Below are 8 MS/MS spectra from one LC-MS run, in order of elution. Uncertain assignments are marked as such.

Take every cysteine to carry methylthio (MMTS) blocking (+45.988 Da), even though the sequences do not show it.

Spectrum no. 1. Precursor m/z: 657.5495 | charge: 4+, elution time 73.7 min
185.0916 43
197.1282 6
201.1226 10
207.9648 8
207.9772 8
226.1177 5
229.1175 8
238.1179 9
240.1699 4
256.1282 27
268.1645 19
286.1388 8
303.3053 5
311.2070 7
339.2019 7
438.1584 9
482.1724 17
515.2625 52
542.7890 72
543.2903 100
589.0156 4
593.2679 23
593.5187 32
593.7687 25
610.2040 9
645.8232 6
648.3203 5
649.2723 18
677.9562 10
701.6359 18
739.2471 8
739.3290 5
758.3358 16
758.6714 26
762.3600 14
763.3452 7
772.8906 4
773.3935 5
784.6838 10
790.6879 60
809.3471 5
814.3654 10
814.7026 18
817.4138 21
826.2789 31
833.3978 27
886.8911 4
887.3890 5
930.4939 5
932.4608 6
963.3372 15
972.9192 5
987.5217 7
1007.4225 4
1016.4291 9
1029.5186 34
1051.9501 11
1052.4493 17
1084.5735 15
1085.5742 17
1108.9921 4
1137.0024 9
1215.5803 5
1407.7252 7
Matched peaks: y3 +CNR (438.1584), y5 +GD (610.2040), y6 +E (739.2471), y7 +S (826.2789), y8 +H (963.3372), y8++ (482.1724), y16++ (886.8911), y18++ +GD (972.9192), y19++ +S (1016.4291), y19+++ (677.9562), y20++ +A (1051.9501), y20+++ (701.6359), y21+++ +L (739.3290), y22++ +G (1137.0024), y22+++ (758.3358), y23+++ +P (790.6879), y23++++ (593.2679), y24+++ +A (814.3654), b2 +SP (185.0916), b3 +A (256.1282), b14++ (645.8232), y19-H2O++ (1007.4225), b3-H2O (238.1179), internal APG (226.1177), internal PGL (268.1645), internal APGL (339.2019), y23++++ isotope (593.5187), y23++++ 2nd isotope (593.7687), y22+++ isotope (758.6714), y24+++ isotope (814.7026), y16++ isotope (887.3890), y20++ isotope (1052.4493)
Putative IDs: {"SPAPGLASGDRPPSVSSVHSEGDCNR with an M+2 precursor": "99%"}

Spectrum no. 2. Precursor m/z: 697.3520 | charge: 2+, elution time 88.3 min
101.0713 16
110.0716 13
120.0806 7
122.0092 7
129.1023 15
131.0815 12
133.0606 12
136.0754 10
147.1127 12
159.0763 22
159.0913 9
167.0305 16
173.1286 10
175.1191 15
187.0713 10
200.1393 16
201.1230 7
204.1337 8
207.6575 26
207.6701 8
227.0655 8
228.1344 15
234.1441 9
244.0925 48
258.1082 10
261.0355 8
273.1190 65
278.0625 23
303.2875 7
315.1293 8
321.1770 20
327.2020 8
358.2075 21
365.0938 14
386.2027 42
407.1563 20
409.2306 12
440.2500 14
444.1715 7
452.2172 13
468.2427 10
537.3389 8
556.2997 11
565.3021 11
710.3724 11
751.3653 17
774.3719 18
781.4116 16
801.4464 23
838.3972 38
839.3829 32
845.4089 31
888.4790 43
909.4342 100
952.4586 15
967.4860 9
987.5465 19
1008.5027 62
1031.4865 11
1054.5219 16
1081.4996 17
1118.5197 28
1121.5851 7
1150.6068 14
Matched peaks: y1 +K (147.1127), y2 +S (234.1441), y3 +S (321.1770), y4 +M (452.2172), y5 +L (565.3021), y7 +GE (751.3653), y8 +S (838.3972), y9 +A (909.4342), y10 +V (1008.5027), y11 +L (1121.5851), b2 +SA (159.0763), b3 +N (273.1190), b4 +L (386.2027), y1-H2O (129.1023), b5-NH3 (468.2427), a2 (131.0815), a4 (358.2075), internal NLV (327.2020)
Putative IDs: {"SANLVASGELMSSK": "99%"}

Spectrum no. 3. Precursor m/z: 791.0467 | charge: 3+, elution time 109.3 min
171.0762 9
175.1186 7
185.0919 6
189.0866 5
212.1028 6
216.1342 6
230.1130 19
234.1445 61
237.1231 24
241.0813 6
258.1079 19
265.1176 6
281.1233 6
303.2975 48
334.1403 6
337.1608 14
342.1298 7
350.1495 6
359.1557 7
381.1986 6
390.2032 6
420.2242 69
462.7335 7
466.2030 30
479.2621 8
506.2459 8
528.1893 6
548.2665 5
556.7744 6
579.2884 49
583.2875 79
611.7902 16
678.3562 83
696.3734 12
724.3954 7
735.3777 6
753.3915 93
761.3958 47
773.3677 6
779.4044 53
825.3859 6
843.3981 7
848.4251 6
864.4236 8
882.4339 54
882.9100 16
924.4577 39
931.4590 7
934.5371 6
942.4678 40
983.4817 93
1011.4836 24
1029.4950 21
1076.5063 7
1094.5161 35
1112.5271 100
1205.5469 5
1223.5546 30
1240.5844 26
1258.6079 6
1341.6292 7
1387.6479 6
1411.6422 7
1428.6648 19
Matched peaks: y2 +SK (234.1445), y3 +W (420.2242), y4 +Y (583.2875), y5 +I (696.3734), y6 +G (753.3915), y7 +E (882.4339), y8 +T (983.4817), y9 +E (1112.5271), y10 +Q (1240.5844), y11 +T (1341.6292), y12 +S (1428.6648), b3 +AQH (337.1608), b4 +E (466.2030), b5 +L (579.2884), b6 +V (678.3562), b7 +T (779.4044), b7++ (390.2032), b8 +Y (942.4678), b9 +S (1029.4950), b11 +TQ (1258.6079), b12 +E (1387.6479), y2-H2O (216.1342), y6-H2O (735.3777), y7-H2O (864.4236), y9-H2O (1094.5161), y10-NH3 (1223.5546), y10-H2O++ (611.7902), y12-NH3 (1411.6422), b7-H2O (761.3958), b7-H2O++ (381.1986), b8-H2O (924.4577), b8-H2O++ (462.7335), b9-H2O (1011.4836), b9-H2O++ (506.2459), internal ST-H2O (171.0762), internal ST (189.0866), internal TQ-H2O (212.1028), internal TQ (230.1130), internal TY-CO (237.1231), internal QE (258.1079), internal TY (265.1176), internal YW (350.1495), internal TQE (359.1557), internal HELV (479.2621)
Putative IDs: {"AQHELVTYSTQETEGIYWSK with an M+1 precursor": "99%"}

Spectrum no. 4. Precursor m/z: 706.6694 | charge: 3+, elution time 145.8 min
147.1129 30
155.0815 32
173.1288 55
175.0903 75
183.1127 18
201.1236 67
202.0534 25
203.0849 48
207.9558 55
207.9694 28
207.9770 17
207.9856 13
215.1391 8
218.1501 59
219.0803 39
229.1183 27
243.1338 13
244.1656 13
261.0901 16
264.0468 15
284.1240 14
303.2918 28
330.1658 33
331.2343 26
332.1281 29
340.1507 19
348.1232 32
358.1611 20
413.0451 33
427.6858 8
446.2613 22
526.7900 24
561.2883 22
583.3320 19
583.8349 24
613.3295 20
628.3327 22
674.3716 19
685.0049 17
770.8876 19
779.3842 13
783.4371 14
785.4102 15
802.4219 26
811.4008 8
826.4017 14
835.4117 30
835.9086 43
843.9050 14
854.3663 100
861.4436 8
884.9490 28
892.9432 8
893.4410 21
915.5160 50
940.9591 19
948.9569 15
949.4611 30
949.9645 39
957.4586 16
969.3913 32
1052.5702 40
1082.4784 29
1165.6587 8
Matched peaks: y1 +K (147.1129), y2 +A (218.1501), y3 +I (331.2343), y4 +D (446.2613), y5 +D (561.2883), y6 +I (674.3716), y8 +LQ (915.5160), y9 +H (1052.5702), y9++ (526.7900), y10 +L (1165.6587), y10++ (583.3320), y13++ +MED (770.8876), y14++ +E (835.4117), y15++ +V (884.9490), y16++ +E (949.4611), b2 +AM[Oxidation] (219.0803), b3 +E (348.1232), y2-NH3 (201.1236), y7-NH3 (785.4102), y14-H2O++ (826.4017), y16-NH3++ (940.9591), b2-CH4SO (155.0815), b3-CH4SO (284.1240), internal EVE-H2O (340.1507), internal EVE (358.1611), y10++ isotope (583.8349), y14++ isotope (835.9086), y16++ isotope (949.9645)
Putative IDs: {"AM[Oxidation]EVEMEDLHLQIDDIAK with an M+2 precursor": "99%"}

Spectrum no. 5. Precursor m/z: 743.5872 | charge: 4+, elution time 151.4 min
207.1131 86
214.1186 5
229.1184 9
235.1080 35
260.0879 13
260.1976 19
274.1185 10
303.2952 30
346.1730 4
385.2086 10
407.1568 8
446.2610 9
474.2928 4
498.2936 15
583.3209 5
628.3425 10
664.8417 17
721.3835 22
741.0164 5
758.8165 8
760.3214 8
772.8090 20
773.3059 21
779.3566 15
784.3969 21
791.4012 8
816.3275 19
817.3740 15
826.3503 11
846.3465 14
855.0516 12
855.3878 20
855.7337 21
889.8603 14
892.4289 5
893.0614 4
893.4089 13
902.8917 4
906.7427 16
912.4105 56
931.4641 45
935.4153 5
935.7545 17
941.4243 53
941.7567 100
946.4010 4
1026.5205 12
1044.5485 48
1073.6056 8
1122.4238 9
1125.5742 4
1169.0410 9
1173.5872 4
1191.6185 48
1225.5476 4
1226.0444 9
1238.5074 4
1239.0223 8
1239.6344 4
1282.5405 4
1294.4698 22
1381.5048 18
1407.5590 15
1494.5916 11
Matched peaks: y2 +IK (260.1976), y4 +GE (446.2610), y5 +H (583.3209), y7 +SN (784.3969), y8 +F (931.4641), y9 +L (1044.5485), y10 +F (1191.6185), y11++ +H (664.8417), y12++ +L (721.3835), y20++ (1225.5476), y20+++ (817.3740), y22+++ +DL (893.4089), y23+++ +G (912.4105), y24+++ +S (941.4243), b2 +FS (235.1080), b4 +GD (407.1568), b15++ (889.8603), b3-H2O (274.1185), b22-NH3++ (1282.5405), a2 (207.1131), internal DL (229.1184), internal SGD (260.0879), y24+++ isotope (941.7567), y20++ isotope (1226.0444)
Putative IDs: {"FSGDLDDQTCREDLHFLFSNHGEIK with an M+2 precursor": "99%"}

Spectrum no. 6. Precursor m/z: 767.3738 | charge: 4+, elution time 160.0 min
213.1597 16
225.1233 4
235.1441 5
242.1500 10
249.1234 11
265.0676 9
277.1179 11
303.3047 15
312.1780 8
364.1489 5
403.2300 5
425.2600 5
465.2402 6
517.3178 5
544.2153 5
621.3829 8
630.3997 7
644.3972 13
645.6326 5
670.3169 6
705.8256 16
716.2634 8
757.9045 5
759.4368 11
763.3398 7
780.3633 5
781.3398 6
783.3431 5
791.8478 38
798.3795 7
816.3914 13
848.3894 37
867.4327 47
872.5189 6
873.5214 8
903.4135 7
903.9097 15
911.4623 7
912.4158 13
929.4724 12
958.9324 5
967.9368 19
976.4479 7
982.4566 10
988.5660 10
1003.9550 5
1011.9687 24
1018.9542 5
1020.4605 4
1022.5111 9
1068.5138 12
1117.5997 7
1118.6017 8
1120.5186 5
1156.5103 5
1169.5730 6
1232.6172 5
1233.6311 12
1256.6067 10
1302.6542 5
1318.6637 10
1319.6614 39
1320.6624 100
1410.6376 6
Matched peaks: y2 +HR (312.1780), y3 +I (425.2600), y5 +PV (621.3829), y7 +PC (867.4327), y8 +D (982.4566), y12 (1410.6376), y12++ (705.8256), y13++ +D (763.3398), y14++ +G (791.8478), y15++ +L (848.3894), y16++ +Q (912.4158), y17++ +Q (976.4479), y18++ +A (1011.9687), y19++ +L (1068.5138), b2 +LQ (242.1500), b7 (816.3914), b8 +L (929.4724), y14-NH3++ (783.3431), y16-H2O++ (903.4135), y16-NH3++ (903.9097), y17-NH3++ (967.9368), b2-NH3 (225.1233), b7-H2O (798.3795), b8-H2O (911.4623), internal VI (213.1597)
Putative IDs: {"LQETASWLLAQQLGDGSFHDPCPVIHR with an M+2 precursor": "99%"}

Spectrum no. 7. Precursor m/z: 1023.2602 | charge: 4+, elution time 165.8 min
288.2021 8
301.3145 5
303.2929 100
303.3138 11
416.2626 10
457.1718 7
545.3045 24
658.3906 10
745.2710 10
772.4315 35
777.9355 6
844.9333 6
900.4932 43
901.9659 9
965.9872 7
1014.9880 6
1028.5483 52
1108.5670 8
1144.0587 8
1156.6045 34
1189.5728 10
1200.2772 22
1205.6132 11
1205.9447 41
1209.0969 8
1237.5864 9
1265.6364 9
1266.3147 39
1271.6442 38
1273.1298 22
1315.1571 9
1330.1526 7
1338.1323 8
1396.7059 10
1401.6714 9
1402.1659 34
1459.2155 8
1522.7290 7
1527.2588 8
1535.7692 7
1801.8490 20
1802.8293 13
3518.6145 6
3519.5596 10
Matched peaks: y2 +LR (288.2021), y3 +Q (416.2626), y4 +E (545.3045), y5 +L (658.3906), y6 +N (772.4315), y7 +Q (900.4932), y8 +Q (1028.5483), y9 +Q (1156.6045), y31+++ (1205.6132), y33+++ +PT (1271.6442), b4-H2O (457.1718), b22-H2O++ (1237.5864), b24-NH3++ (1338.1323), b25-H2O++ (1401.6714), b25-NH3++ (1402.1659), b27-NH3++ (1522.7290), y31+++ isotope (1205.9447)
Putative IDs: {"EM[Oxidation]PTPQLSHVSESVNNSIFHQIAEQLQQQNLEQLR with an M+1 precursor": "75%", "EMP[Oxidation]TPQLSHVSESVNNSIFHQIAEQLQQQNLEQLR with an M+1 precursor": "5%"}

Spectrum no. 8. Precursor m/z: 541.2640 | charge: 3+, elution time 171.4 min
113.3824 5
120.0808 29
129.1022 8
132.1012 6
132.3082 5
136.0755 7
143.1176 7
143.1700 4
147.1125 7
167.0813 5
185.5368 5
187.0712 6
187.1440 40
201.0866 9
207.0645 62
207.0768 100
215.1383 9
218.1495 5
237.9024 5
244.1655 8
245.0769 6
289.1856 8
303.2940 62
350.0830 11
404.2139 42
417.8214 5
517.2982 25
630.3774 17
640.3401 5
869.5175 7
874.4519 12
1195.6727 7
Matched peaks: y1 +K (147.1125), y2 +A (218.1495), y3 +A (289.1856), y4 +N[Deamidated] (404.2139), y5 +I (517.2982), y6 +L (630.3774), y8 +DE (874.4519), b2 +TI (215.1383), y1-H2O (129.1022), a2 (187.1440), internal AEC (350.0830)
Putative IDs: {"TIAECLADELIN[Deamidated]AAK": "99%"}

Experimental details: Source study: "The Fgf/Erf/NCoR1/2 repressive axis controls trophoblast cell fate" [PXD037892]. Origin (species): Mus musculus. The study asks how Fgf/Erk signalling inhibition in mouse trophoblast stem cells turns the repressor Erf into a partner of the NCoR1/2 co-repressor complex to drive differentiation. Flag-tagged Erf or Tbl1x was pulled down from nuclear extracts of PD0325901-treated cells and interactors were identified by mass spectrometry. These two runs are Tbl1x-3xFlag pull-downs after PD treatment. Conditions of this sample: strain: TSGFP trophoblast stem cell line; material: trophoblast stem cells; genotype: Tbl1x-3xFlag overexpression; treatment: PD0325901; dose: 3 µM; extract: anti-FLAG co-immunoprecipitation of nuclear extract, on-bead digest; method: Q Exactive HF. Cleavage enzyme: trypsin. The fragmentation method was HCD.